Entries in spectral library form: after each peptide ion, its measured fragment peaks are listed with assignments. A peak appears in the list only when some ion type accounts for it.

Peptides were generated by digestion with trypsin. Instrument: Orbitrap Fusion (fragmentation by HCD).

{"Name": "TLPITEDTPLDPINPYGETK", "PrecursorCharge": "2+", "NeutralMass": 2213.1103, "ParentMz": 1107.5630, "peak_mz": [187.144,197.128,215.139,248.160,294.181,312.191,325.187,326.171,346.123,423.223,434.224,441.234,447.173,556.260,650.349,657.308,694.339,808.381,991.986,1000.497,1018.516,1133.546,1343.679,1444.729,1502.761,1559.762,1560.755,1789.845], "y": [39,16,35,15,27,64,13,17,8,9,19,24,9,41,10,46,95,45,8,11,100,34,92,23,8,10,15,14], "annotation": ["a2","b2-H2O","b2","y2","b3-H2O","b3","internal PIN","internal PLD","internal TED","internal PLDP","y4","internal PITE","internal TEDT","internal PITED","internal PLDPIN","internal PITEDT","y6","y7","y18-NH3++","y18++","y9","y10","y12","y13","b14-H2O","y14","y14 isotope","y16"]}
How sure: almost certain

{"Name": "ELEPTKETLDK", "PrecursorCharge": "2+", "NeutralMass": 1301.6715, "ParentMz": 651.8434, "peak_mz": [129.102,130.086,147.112,215.139,225.123,243.133,262.139,327.202,354.165,372.176,457.251,457.741,466.258,476.271,521.772,557.291,587.304,605.312,642.833,643.336,670.374,715.396,733.406,834.455,913.492,914.472,931.506,1060.544], "y": [31,24,37,100,29,49,31,12,4,4,5,4,30,14,11,5,4,8,4,4,11,4,8,11,6,15,61,7], "annotation": ["y1-H2O","y1-NH3","y1","a2","b2-H2O","b2","y2","internal PTK","b3-H2O","b3","y8-H2O++","y8-NH3++","y8++","y4","y9-H2O++","internal PTKET","y5-H2O","y5","precursor-H2O++","precursor-H2O++ isotope","internal PTKETL","y6-H2O","y6","y7","y8-H2O","y8-NH3","y8","y9"]}
How sure: almost certain